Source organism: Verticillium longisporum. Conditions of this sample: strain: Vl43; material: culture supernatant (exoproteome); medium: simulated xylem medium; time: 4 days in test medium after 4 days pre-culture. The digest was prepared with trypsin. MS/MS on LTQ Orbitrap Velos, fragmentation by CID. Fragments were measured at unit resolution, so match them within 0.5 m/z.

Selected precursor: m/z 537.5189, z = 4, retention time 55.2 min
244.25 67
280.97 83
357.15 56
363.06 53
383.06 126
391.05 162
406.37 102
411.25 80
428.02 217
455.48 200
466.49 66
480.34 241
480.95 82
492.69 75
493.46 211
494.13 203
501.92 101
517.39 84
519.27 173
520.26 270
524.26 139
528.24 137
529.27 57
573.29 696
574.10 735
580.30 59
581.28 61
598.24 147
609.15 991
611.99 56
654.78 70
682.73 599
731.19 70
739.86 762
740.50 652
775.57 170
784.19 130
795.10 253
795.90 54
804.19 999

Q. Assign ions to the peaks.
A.
480.34: y8^2
573.29: y9^2
609.15: y10^2
682.73: y11^2
455.48: y11^3
739.86: y12^2
517.39: y13^3
804.19: y14^2
574.10: y15^3
654.78: y17^3
428.02: b4
784.19: b8
501.92: b10^2
492.69: b10-18^2
598.24: y5 or b6
775.57: y13^2 or b14^2

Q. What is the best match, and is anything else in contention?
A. ANELLGADFAWFDVEGHKK
Confidence: 99%

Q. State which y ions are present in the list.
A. y8, y9, y10, y11, y12, y13, y14, y15 and y17.

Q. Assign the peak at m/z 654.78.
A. m/z: 654.78 | Ion: y17^3 | Description: the last 17 residues (ELLGADFAWFDVEGHKK), charge 3+

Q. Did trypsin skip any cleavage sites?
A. Missed after K18; count 1.